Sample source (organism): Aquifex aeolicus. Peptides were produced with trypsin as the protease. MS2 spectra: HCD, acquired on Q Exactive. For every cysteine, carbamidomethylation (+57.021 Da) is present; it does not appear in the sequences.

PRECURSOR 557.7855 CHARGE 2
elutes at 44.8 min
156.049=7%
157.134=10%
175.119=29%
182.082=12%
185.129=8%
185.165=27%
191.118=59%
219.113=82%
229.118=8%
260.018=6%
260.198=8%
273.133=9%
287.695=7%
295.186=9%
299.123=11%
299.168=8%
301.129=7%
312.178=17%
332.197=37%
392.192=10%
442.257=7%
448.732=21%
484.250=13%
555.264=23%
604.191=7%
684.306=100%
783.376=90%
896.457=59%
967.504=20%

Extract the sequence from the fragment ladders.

Converting the precursor at m/z 557.7855 (2+) to neutral mass gives 1113.556 Da.

Take water plus a proton (19.018) as the start and read the y series from the C-terminus:
y1 175.119: +156.101 = R
y2 312.178: +137.059 = H
y4 555.264: +243.086 = a mass that would fit D + Q, or E + N, or G + W
y5 684.306: +129.042 = E
y6 783.376: +99.070 = V
y7 896.457: +113.081 = L/I
y8 967.504: +71.047 = A
The gap from the last y ion to the whole peptide (MH+) is 147.06, which corresponds to F

The b ladder begins at 1.007 (a proton) and is read from the N-terminus:
b2 219.113: +218.106 = a mass that would fit A + F
b3 332.197: +113.084 = L/I

What the steps support is FALVE[243.086 Da]HR; they leave the rest open. L stands for leucine or isoleucine, which have the same mass.

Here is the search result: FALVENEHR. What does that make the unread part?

243.086 Da is NE, whose residues add up to 243.086.
Calculated mass 1113.557 Da; observed 1113.556 Da.

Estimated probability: 99%
Explained peaks:
175.119,y1
312.178,y2
555.264,y4
684.306,y5
783.376,y6
392.192,y6²⁺
896.457,y7
448.732,y7²⁺
967.504,y8
484.250,y8²⁺
219.113,b2
332.197,b3
191.118,a2
157.134,int. AL-CO
185.129,int. AL
229.118,int. VE